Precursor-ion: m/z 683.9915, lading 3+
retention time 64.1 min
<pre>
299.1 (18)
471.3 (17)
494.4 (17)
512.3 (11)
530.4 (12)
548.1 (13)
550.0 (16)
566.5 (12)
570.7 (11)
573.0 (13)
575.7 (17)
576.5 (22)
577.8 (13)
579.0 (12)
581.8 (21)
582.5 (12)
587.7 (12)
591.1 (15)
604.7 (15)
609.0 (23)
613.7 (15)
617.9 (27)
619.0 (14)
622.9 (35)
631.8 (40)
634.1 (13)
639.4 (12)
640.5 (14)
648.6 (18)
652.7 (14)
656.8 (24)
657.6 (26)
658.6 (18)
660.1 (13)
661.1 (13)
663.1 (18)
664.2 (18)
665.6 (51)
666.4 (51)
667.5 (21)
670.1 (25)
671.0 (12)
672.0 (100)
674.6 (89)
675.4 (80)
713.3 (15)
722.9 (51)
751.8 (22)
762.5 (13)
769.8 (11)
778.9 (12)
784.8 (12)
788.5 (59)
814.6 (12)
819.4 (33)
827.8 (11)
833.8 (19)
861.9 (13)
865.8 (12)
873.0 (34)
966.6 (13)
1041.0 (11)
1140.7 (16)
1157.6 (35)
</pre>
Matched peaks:
512.3,y4
622.9,b11-H2O²⁺
631.8,b11²⁺
769.8,b13²⁺
788.5,y6
Potential peptides:
* TK(+8.01)NDEDYSSTILYNNEK(+8.01)	60%
Observed mass: 2048.953 Da

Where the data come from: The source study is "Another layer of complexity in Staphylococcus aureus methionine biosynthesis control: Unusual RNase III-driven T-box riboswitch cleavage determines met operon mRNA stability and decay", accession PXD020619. The biological source of the sample is Staphylococcus aureus subsp. aureus str. Newman. Cleaved with trypsin. The peptide ions were fragmented by CID. The fragment scans are low resolution (about ±0.5 m/z).